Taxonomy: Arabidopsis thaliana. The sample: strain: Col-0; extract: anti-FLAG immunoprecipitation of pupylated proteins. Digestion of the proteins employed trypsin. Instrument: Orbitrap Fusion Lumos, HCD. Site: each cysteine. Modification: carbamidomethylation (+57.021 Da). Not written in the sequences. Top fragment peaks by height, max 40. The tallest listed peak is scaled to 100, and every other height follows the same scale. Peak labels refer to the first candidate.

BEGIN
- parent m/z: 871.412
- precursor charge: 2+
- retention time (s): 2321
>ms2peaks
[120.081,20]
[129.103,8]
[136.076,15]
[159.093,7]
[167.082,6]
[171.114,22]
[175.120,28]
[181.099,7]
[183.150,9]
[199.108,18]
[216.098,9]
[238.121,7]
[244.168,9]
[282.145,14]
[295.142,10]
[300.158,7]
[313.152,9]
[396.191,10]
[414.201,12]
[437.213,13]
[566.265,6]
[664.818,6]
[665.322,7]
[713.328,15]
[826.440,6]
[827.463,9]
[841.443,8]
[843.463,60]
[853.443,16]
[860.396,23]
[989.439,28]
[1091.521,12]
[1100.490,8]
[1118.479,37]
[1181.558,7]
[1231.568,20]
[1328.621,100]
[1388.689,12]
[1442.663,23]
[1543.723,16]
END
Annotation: 120.081 (F immonium), 171.114 (a2), 175.120 (y1), 181.099 (b2-H2O), 199.108 (b2), 216.098 (internal-TN), 282.145 (b3-H2O), 295.142 (internal-PTN-H2O), 300.158 (b3), 313.152 (internal-PTN), 396.191 (b4-H2O), 414.201 (b4), 437.213 (y3), 566.265 (y4), 664.818 (y10++), 665.322 (y10++ isotope), 713.328 (y5), 860.396 (y6), 989.439 (y7), 1118.479 (y8), 1231.568 (y9), 1328.621 (y10), 1442.663 (y11), 1543.723 (y12)
Best hit: TPTNPLEEFFEFDR
Reliability: 99%
Molecular formula: C80H112N18O26
Calculated monoisotopic mass: 1740.7995 Da
Share of listed intensity explained: 70%
Stretches of unproven order: T1-P2, F12-D13